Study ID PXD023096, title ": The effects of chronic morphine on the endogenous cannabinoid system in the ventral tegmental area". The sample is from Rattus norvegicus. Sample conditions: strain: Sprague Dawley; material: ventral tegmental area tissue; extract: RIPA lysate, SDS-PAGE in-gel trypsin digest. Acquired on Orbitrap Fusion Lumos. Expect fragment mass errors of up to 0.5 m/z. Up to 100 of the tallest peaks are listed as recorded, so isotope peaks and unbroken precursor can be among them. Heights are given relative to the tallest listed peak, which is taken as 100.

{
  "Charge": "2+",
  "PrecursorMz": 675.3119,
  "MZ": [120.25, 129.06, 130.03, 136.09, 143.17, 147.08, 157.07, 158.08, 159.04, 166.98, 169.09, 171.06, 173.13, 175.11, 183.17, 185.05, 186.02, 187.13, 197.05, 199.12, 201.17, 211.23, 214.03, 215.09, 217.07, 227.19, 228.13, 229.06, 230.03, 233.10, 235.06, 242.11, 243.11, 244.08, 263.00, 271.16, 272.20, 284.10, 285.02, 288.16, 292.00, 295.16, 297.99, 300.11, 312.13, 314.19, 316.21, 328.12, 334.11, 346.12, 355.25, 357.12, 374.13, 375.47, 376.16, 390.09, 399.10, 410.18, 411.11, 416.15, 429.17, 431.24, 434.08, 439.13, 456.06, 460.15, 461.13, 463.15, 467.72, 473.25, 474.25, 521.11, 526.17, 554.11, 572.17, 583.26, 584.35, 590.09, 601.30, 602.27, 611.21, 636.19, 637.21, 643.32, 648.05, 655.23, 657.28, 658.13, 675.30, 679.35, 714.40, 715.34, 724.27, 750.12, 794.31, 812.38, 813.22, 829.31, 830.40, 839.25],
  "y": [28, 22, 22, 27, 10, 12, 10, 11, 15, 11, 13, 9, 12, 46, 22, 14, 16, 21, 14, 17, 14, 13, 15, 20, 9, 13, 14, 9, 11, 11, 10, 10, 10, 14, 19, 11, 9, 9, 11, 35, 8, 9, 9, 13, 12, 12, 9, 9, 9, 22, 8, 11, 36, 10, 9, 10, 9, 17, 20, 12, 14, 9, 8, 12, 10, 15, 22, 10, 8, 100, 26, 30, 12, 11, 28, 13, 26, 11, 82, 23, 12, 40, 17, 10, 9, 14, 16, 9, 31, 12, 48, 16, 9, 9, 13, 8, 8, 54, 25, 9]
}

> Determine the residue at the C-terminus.
R = arginine.

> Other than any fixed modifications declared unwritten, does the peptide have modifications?
Yes, record cyclisation to pyroglutamate on the N-terminus and oxidation on M4.

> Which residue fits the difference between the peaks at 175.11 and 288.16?
The spacing of 113.05 matches leucine or isoleucine (L/I), whose residue mass is 113.08.

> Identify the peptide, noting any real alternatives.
{"(pyro)-QDFM(ox)DLQGQLR": "99%"}

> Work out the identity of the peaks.
y4 473.25
y5 601.30
y7 829.31
y6 714.40
y1 175.11
b5 636.19
b3 374.13
y2 288.16
b4 521.11
y4 13C 474.25
y7 13C 830.40
y5 13C 602.27
a3 346.12
a2 199.12
b5 13C 637.21
y6 13C 715.34
y3 416.15
y2-NH3 271.16
y1-NH3 158.08
b3-NH3 357.12
y1-H2O 157.07

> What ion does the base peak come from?
The signal at m/z 473.25 corresponds to y4, namely the last 4 residues (GQLR), charge 1+.

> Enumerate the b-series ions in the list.
b3, b4 and b5.